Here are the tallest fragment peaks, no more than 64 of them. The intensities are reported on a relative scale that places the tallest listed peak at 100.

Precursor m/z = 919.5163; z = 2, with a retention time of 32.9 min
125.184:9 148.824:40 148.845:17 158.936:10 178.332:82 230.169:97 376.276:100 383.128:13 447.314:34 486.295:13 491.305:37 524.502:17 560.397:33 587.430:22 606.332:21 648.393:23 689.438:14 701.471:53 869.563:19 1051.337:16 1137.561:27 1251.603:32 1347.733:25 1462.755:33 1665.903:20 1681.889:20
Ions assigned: y1 376.276, cleaved tag 230.169, b2 701.471, y2 491.305, b9 1462.755, y9 1251.603, y8 1137.561, b8 1347.733, b1 587.430, y3 606.332, b4 869.563
Candidate peptides: {"[TMT6plex]-K[TMT6plex]NPAAYEN[Deamidated]DK[TMT6plex]": 0.99}
Molecular formula: C73[13C]12H135N16[15N]3O25
Calculated mass: 1837.0190 Da
Precursor error: -0.5 ppm
Bond coverage: 6 of 9
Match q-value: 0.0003
Observed mass: 1837.018 Da
Stretches of unproven order: P3-A4, A5-E7

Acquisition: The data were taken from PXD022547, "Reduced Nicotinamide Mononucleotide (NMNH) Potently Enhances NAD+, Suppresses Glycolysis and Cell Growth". This one is from Homo sapiens. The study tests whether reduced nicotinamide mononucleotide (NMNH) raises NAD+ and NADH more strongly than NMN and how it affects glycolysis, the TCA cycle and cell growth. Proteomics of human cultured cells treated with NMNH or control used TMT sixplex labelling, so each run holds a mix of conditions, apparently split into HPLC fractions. Sample conditions: material: cultured cells. The proteins underwent trypsin digestion. MS2 spectra: HCD, acquired on Orbitrap Fusion Lumos.